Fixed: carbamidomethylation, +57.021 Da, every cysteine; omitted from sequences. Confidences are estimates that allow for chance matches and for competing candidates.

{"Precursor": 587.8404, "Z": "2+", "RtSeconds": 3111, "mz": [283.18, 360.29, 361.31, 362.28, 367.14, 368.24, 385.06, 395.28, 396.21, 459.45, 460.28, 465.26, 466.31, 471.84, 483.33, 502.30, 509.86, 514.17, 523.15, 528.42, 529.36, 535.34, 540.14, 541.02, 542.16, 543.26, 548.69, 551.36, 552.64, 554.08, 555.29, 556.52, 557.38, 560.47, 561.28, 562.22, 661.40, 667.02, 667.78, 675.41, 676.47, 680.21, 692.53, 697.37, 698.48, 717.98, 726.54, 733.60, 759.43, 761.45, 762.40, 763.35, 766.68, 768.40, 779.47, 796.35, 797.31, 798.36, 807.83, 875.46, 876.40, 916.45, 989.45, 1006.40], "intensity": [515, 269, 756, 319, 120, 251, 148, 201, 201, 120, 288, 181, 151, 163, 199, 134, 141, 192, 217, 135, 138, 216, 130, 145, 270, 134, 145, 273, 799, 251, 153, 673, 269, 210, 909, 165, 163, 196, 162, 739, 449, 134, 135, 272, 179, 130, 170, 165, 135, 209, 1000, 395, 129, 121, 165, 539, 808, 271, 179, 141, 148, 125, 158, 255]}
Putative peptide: QGNLSSQVPLK[Label:2H(4)]
Estimated probability: 99%
Also possible: -
Modified residues: a SILAC label on K11
Formula: C50H83[2H]4N15O17
Mass error: +0.6 ppm
Bond coverage: 6 of 10
Source protein: DNA-dependent protein kinase catalytic subunit (PRKDC, P78527)
Position in protein: 3148-3158
Protein's organism: Homo sapiens
Measured neutral mass: 1173.666 Da
Matched peaks: 762.40 is y7+, 361.31 is y3+, 675.41 is y6+, 796.35 is b8-H2O+, 283.18 is b3-NH3+, 763.35 is y7+ 13C, 460.28 is y4+, 697.37 is b7-H2O+, 395.28 is b4-H2O+, 989.45 is y9+, 875.46 is y8+

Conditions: Taxon: Homo sapiens. Sample conditions: strain: RPE-1; material: cell lysate; extract: GFP nanotrap immunoprecipitation; silac channels: GFP (light), GFP-SNX3 (medium), GFP-SNX12 (heavy). Protease: trypsin. The fragmentation method was CID, and the measurements were made on LTQ Orbitrap Velos. MS2 resolution: low (0.5 m/z tolerance).